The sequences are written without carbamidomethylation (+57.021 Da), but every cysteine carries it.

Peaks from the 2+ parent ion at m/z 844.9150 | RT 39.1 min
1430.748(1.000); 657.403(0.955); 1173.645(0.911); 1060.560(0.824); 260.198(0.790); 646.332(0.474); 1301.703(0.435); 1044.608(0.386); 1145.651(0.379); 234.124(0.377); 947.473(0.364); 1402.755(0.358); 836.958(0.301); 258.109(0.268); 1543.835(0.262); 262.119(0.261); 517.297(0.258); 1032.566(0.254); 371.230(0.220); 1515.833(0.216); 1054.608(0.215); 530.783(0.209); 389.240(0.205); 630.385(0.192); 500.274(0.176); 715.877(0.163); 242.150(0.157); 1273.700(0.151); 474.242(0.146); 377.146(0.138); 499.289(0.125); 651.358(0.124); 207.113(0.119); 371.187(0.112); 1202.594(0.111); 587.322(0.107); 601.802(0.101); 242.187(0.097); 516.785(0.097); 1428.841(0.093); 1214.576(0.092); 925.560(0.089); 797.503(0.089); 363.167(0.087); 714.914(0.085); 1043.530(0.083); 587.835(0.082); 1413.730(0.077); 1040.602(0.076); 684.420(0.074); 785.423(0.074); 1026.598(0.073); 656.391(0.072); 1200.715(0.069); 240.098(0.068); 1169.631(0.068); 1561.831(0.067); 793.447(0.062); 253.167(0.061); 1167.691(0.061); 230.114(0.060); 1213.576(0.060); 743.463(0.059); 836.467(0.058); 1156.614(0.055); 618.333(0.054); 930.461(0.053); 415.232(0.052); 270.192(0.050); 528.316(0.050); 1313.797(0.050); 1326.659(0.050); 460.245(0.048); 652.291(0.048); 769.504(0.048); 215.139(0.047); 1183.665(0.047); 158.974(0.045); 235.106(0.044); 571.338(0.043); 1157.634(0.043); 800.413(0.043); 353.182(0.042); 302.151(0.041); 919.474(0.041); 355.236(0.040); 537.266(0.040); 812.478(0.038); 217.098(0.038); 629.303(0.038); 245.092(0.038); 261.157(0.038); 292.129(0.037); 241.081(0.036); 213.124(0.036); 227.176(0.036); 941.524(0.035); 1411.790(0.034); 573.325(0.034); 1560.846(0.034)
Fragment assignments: no ion series assigned
Interpretation: none found
Measured neutral mass: 1687.815 Da

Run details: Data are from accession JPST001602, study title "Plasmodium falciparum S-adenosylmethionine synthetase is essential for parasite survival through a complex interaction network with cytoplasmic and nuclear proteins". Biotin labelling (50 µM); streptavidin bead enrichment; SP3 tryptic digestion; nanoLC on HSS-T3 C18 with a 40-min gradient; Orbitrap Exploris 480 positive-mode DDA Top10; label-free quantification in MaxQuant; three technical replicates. Recorded for this sample: organism: Plasmodium falciparum; strain: NF54; extract: streptavidin pull-down of biotinylated proteins; method: nanoLC-MS/MS Orbitrap Exploris 480 DDA positive mode. Digestion protease: trypsin. Frag. method: HCD.